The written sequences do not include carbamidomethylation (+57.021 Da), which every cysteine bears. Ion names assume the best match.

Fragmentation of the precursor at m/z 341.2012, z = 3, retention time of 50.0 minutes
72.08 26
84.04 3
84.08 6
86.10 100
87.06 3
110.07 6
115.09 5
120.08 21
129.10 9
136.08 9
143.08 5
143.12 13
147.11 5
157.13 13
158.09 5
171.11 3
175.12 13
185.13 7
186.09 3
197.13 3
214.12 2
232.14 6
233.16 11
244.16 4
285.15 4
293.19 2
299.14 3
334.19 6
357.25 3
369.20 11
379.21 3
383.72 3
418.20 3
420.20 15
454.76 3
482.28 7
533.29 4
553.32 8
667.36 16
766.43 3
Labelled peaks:
- 175.12: y(1)
- 232.14: y(2)
- 369.20: y(3)
- 482.28: y(4)
- 553.32: y(5)
- 667.36: y(6)
- 334.19: y(6) 2+
- 766.43: y(7)
- 383.72: y(7) 2+
- 454.76: y(9) 2+
- 185.13: b(2)
- 158.09: y(1)-NH3
- 157.13: a(2)
- 115.09: internal-AA-CO
- 143.08: internal-AA
- 143.12: internal-AV-CO
- 171.11: internal-AV
- 186.09: internal-NA
- 214.12: internal-VN
- 285.15: internal-AVN
- 379.21: internal-ALHG
- 72.08: imm(V)
- 86.10: imm(L/I)
- 87.06: imm(N)
- 110.07: imm(H)
Leading candidate: IAAVNALHGR (99%)
Modified residues: none
Precursor mass error: -1.1 ppm
Organism: Homo sapiens

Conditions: Organism: Homo sapiens. Sample conditions: strain: K562; treatment: none (nuclear proteome); extract: nuclear extract, FASP digest; method: label-free, UPS2 spike-in. For these spectra the fragmentation method was HCD.